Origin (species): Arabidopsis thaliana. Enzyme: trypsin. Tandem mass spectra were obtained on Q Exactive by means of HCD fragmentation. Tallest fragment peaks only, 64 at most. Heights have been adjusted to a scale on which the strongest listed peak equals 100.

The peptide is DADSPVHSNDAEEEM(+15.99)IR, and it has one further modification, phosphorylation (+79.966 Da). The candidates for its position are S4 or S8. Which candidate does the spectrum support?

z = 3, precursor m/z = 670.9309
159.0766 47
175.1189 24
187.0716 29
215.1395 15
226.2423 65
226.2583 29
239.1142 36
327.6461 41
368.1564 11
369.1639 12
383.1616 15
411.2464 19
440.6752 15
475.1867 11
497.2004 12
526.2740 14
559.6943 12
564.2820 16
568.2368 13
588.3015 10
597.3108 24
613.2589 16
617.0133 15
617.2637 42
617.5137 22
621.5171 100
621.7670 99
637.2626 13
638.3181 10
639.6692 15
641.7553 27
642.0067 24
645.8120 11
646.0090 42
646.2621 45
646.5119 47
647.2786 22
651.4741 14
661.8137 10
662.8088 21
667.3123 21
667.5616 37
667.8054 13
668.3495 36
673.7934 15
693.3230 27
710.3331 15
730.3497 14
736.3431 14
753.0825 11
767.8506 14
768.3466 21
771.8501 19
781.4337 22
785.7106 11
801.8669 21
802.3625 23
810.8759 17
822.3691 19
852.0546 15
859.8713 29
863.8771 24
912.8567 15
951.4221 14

On the basis of y11 2+ at 673.7934 and y13 2+ at 771.8501, the site that fits is S4, not S8. Localized to S4: DADS(+79.97)PVHSNDAEEEM(+15.99)IR.

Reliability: near certain, 98%
Peak assignments: a2 (159.0766), y1 (175.1189), b2 (187.0716), b10 2+ (559.6943), y4 (564.2820), y11 2+ (673.7934), y5 (693.3230), y13 2+ (771.8501), y6 (822.3691), y15-H3PO4 2+ (863.8771), y15 2+ (912.8567)